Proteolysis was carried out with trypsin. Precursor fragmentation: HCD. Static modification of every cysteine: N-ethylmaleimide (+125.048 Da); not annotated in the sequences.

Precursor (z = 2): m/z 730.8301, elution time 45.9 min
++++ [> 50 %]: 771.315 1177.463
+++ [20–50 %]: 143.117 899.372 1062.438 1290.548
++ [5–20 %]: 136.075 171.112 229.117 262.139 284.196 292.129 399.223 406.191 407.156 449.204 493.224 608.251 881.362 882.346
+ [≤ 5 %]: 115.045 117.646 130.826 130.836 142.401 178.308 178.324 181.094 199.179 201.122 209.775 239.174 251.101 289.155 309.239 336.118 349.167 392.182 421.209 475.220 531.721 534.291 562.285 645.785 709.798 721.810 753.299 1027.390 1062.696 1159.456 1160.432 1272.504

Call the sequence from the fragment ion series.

The precursor is at m/z 730.8301, its charge is 2+, and its neutral mass is 1459.646 Da.

The y-ion series, read from the C-terminus, with a start of 19.018 (water plus a proton):
y2 262.139: +243.121 = possibly D + K, or R + S
y3 349.167: +87.028 = S
y4 406.191: +57.024 = G
y5 493.224: +87.033 = S
y6 608.251: +115.027 = D
y7 771.315: +163.064 = Y
y8 899.372: +128.057 = Q
y9 1062.438: +163.066 = Y
y10 1177.463: +115.025 = D
y11 1290.548: +113.085 = L/I
Delta mass, final y ion to intact peptide (MH+): 170.10 = possibly A + V, or G + L/I

We read the b series from the N-terminus, starting from a proton (1.007):
b2 171.112: +170.105 = possibly A + V, or G + L/I
b3 284.196: +113.084 = L/I
b4 399.223: +115.027 = D
b5 562.285: +163.062 = Y

What the steps support is [gap 170.105]LDYQYDSGS[gap 243.121]; they leave the rest open. I and L are not distinguished.

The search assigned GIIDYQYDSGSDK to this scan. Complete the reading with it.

170.105: GI, 170.106 by calculation
243.121: DK, 243.122 by calculation
Total: 1459.647 Da calculated, 1459.646 Da from the precursor.

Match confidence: secure, 99%
Fragment matches:
y2: 262.139
y3: 349.167
y4: 406.191
y5: 493.224
y6: 608.251
y7: 771.315
y8: 899.372
y9: 1062.438
y9^2: 531.721
y10: 1177.463
y11: 1290.548
b2: 171.112
b3: 284.196
b4: 399.223
b5: 562.285
y5-H2O: 475.220
y7-H2O: 753.299
y8-H2O: 881.362
y8-NH3: 882.346
y10-H2O: 1159.456
y10-NH3: 1160.432
a2: 143.117
a5: 534.291
int(ID-CO): 201.122
int(ID): 229.117
int(YQ): 292.129
int(IDY): 392.182
int(DYQ): 407.156
Imm-Y: 136.075